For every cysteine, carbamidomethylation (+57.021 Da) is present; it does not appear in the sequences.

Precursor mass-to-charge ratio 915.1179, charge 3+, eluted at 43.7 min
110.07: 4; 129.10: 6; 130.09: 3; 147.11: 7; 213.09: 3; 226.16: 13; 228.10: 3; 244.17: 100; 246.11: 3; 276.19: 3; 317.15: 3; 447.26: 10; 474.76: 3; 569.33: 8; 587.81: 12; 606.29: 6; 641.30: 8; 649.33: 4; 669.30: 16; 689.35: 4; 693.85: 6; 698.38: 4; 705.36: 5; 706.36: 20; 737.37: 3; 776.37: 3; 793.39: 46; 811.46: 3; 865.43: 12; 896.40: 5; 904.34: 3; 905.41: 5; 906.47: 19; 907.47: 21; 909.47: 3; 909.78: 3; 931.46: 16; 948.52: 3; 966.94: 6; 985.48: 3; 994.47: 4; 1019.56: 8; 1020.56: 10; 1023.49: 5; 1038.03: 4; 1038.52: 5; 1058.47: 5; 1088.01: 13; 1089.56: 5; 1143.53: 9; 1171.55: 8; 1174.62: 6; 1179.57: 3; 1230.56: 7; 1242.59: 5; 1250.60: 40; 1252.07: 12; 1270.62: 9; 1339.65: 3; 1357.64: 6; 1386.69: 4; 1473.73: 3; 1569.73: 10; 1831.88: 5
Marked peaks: y1 +K 147.11, y2 +P 244.17, y5 +PID 569.33, y6 +E 698.38, y7 +L 811.46, y8 +H 948.52, y8++ 474.76, y10 +PE 1174.62, y10++ 587.81, y12 +PD 1386.69, y12++ 693.85, y13 +S 1473.73, y13++ 737.37, y18++ 1038.03, b3 +SSA 246.11, b4 +A 317.15, b7 +SQH 669.30, b10 +PEY 1058.47, b11 +L 1171.55, b12 +V 1270.62, b13 +S 1357.64, b15 +PD 1569.73, b18++ +PEH 966.94, b19++ +L 1023.49, b20++ +E 1088.01, b23++ +PID 1250.60, y1-H2O 129.10, y1-NH3 130.09, y2-H2O 226.16, b3-H2O 228.10, b13-H2O 1339.65, b15-H2O++ 776.37, a7 641.30, int. PD 213.09, int. PEHLE 606.29, int. PEYLVS 689.35, imm H 110.07
Interpretation: SSAASQHPEYLVSPDPEHLEPIDPK [0.99]
Formula: C121H183N31O42 | Bond coverage: 14 of 24 | Precursor neutral mass: 2742.332 Da | Residues whose order the peaks leave open: S1-A3, S5-H7, P8-Y10, P14-D15, P16-E17, P21-D23

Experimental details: Organism(s): Homo sapiens. Note that fragmentation was by HCD.